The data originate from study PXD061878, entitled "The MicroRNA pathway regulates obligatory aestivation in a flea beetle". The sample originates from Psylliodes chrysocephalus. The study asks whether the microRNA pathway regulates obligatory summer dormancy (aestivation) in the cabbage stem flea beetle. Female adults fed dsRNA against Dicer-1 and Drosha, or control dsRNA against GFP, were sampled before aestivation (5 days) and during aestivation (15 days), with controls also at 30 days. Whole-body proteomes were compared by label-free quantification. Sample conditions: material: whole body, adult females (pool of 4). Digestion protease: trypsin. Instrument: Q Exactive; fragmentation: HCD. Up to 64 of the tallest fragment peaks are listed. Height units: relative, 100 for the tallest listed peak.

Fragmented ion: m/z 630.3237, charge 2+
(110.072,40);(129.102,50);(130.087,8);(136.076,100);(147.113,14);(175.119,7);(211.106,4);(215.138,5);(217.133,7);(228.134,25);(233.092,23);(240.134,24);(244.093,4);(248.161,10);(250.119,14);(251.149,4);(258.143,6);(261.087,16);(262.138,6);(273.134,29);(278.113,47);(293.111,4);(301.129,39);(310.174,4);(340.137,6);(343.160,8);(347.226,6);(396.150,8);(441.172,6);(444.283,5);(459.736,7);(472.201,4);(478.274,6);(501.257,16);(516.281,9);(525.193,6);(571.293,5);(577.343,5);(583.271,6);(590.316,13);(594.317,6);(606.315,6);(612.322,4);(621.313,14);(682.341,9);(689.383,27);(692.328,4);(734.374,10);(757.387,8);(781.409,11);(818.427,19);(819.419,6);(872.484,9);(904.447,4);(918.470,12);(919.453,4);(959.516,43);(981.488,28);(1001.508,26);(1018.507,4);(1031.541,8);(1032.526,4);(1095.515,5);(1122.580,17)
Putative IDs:
- HYSGLEEAVVR - probable
PTMs: none
Bonds covered: 4 of 10
From protein: T-complex protein 1 subunit theta (PSYICH_LOCUS4085, A0A9P0CHY5)
Residues: 21-31
Neutral mass: 1258.633 Da
Stretches of unproven order: G4-V10
Interpreted peaks: Imm-H (110.07), Imm-Y (136.08), y1 (175.12), internal SGL-H2O (240.13), internal SGL (258.14), a2 (273.13), b2 (301.13), prec-H2O²⁺ (621.31), y8 (872.48), y9 (959.52), y10 (1122.58)
Probable second peptide in the scan: YNYEVNEVTK (2+), giving y1 (147.11), y2 (248.16), b2 (278.11), y5 (590.32), y6 (689.38), y7 (818.43), y8 (981.49)